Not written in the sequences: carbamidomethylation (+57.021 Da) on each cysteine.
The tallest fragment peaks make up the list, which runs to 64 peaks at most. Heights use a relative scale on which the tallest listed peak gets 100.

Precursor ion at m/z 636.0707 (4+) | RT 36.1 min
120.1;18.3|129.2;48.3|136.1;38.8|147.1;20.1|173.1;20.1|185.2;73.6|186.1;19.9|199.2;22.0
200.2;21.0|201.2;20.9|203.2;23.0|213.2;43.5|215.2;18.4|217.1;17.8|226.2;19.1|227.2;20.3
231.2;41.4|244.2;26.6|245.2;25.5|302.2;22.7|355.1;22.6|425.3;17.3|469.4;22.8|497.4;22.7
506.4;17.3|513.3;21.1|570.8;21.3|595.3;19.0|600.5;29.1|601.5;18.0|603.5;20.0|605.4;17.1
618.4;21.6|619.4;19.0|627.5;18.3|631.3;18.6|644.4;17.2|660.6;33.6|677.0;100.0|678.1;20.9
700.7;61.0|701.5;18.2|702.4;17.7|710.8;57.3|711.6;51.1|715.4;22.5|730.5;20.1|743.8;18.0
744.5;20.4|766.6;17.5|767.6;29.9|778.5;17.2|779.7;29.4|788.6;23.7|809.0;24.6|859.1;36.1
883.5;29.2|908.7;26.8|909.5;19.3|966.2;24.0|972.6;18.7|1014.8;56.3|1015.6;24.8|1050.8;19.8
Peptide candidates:
1) VITEAPDVGQIHSATIGHDSPGPDK	98%
Chemical formula: C109H173N31O39
Matched intensity: 32%
Backbone bonds with an ion: 9 of 24
Measured neutral mass: 2540.254 Da
Identified fragments:
  129.2 y(1)-H2O
  147.1 y(1)
  185.2 a(2)
  213.2 b(2)
  513.3 y(5)
  677.0 y(20)+++ or b(20)+++
  700.7 y(21)+++
  715.4 y(7)
  766.6 y(15)++
  859.1 y(17)++
  908.7 y(18)++
  966.2 y(19)++
  1014.8 y(20)++ or b(20)++

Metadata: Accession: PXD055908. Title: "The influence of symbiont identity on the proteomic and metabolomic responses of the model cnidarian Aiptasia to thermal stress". The sample is from Exaiptasia diaphana. Recorded for this sample: material: host tissue fraction (symbionts removed). The protein sample was treated with trypsin for digestion. MS2 spectra: HCD, acquired on Orbitrap Fusion Lumos. Fragments were measured at unit resolution, so match them within 0.5 m/z.